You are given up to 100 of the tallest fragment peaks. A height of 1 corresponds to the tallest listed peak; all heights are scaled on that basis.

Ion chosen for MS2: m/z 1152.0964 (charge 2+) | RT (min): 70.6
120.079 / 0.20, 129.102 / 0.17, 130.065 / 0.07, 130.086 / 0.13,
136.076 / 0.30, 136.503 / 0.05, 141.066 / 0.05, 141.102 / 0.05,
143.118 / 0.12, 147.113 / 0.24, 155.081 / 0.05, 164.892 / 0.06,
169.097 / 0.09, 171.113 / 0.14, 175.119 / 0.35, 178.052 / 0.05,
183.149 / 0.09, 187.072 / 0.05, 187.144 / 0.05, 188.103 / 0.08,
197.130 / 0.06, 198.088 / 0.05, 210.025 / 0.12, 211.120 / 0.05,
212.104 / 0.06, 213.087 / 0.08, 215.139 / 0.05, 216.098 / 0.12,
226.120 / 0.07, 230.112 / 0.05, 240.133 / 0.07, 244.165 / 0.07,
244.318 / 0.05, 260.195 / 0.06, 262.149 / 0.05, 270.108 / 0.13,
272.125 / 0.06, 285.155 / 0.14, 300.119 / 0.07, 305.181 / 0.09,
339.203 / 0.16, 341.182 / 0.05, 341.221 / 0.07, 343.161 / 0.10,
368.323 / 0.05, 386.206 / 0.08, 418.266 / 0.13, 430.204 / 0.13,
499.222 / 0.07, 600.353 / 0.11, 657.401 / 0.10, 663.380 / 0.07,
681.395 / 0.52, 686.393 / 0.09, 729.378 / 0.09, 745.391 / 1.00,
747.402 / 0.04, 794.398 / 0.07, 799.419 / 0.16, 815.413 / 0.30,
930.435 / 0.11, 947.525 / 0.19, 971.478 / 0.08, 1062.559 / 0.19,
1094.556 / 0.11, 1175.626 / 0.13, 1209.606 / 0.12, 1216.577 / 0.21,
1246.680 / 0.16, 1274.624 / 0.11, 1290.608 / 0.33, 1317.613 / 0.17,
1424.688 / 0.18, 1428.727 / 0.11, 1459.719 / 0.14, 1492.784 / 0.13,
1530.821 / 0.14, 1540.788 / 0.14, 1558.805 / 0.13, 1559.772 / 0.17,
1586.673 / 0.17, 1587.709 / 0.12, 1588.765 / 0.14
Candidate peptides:
- AVNTPESIFLHYSVPGPSM[+15.9949]LK - more likely than not, 80%
- AVNTPESIFLHYSVP[+15.9949]GPSMLK - less likely, 10%
Taxon: Candidatus Methylomirabilis
Measured neutral mass: 2302.178 Da
Peaks accounted for for the first candidate:
mz,ion
147.113,y1
260.195,y2
745.391,y7
1094.556,y10
171.113,b2
285.155,b3
386.206,b4
1209.606,b11
1459.719,b13
1558.805,b14
129.102,y1-H2O
130.086,y1-NH3
681.395,y7-CH4SO
794.398,b8-H2O
1540.788,b14-H2O
143.118,a2
341.182,SVPG internal
120.079,imm F
136.076,imm Y

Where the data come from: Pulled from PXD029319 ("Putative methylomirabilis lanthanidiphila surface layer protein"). This one is from Candidatus Methylomirabilis lanthanidiphila. The study asks what gives Methylomirabilis lanthanidiphila its polygonal cell shape and identifies its surface layer (S-layer) protein. S-layer patches were enriched from an anaerobic methane-oxidizing bioreactor enrichment culture by SDS boiling and ultracentrifugation, then digested in solution and analysed by shotgun proteomics, including a check for glycosylation. Proteolytic enzyme: trypsin. The spectra were recorded on Q Exactive.